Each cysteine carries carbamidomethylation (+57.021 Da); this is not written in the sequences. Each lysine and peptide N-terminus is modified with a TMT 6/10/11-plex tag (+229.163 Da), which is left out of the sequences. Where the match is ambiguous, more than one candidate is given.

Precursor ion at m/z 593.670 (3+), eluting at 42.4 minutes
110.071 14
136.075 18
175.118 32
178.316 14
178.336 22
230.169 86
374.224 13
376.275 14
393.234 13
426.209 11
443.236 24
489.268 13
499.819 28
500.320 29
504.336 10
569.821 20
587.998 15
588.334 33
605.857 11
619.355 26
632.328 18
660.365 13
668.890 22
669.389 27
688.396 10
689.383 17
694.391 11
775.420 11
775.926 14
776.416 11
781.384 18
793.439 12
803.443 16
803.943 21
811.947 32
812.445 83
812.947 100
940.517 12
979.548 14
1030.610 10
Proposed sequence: YLCDKVVPGNR 99%
Chemical formula: C73[13C]8H133N19[15N]2O21S
Intensity explained: 42%
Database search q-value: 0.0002
Species: Homo sapiens
Observed mass: 1777.988 Da
Residues whose order the peaks leave open: L2-D4, P8-N10
Identified fragments: 175.118 y1+ +R, 443.236 y4+ +PGN, 499.819 y7++ +KVV, 393.234 b1+ +Y, 569.821 b5++, 619.355 b6++ +V, 668.890 b7++ +V, 426.209 y4-NH3+, 587.998 parent-NH3+++, 136.075 imm. Y, 230.169 tag ion, 500.320 y7++ 13C, 588.334 parent-NH3+++ 13C, 669.389 b7++ 13C

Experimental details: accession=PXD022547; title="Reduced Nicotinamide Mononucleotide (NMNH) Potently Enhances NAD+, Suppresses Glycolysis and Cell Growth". The material is from Homo sapiens. Recorded for this sample: material: cultured cells. Peptides were generated by digestion with trypsin. Acquisition details: instrument Orbitrap Fusion Lumos, fragmentation HCD.